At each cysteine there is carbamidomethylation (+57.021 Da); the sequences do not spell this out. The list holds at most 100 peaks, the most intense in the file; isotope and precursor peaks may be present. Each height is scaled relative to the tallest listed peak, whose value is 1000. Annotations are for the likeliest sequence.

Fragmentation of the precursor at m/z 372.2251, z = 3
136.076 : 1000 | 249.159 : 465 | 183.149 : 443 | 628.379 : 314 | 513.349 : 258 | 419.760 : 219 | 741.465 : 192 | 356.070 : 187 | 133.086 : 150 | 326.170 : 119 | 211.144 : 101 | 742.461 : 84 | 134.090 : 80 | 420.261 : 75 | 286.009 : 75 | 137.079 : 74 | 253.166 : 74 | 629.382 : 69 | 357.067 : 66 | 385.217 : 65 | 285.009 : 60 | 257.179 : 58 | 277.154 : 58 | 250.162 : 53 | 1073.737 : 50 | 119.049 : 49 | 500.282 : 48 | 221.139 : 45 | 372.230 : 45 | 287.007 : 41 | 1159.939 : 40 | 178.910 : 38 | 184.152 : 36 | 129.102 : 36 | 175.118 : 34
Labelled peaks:
513.349 y4+
257.179 y4++
628.379 y5+
741.465 y6+
419.760 y7++
277.154 b2+
129.102 y1-H2O+
249.159 a2+
183.149 internal LP-CO
211.144 internal LP
326.170 internal PID
385.217 internal DLR
136.076 imm Y
137.079 imm Y M+1
184.152 internal LP-CO M+1
250.162 a2+ M+1
420.261 y7++ M+1
629.382 y5+ M+1
First choice: YLPIDLRPK
Confidence in the match: 0.90
Other candidates: YIPIDLRPK, probability 0.05
These differ only by I and L, which have the same mass.
Formula: C53H87N13O13
Calculated mass: 1113.6546 Da
Intensity explained: 76%
Bonds covered: 4 of 8

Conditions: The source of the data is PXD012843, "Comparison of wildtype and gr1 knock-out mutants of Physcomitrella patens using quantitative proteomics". Sample species: Physcomitrium patens. 15N metabolic labelling of protonema, mill homogenisation, SDS extraction, FASP tryptic digestion; nanoLC C18 50 cm gradient on Q Exactive Plus, positive mode, top-12 HCD data-dependent acquisition. Sample conditions: material: protonema; treatment: high light; time: 1 h; mixed genotypes: wild type background (plastid roGFP2 sensor line) and gr1 knockout. Proteolytic enzyme: trypsin. Fragmented by HCD.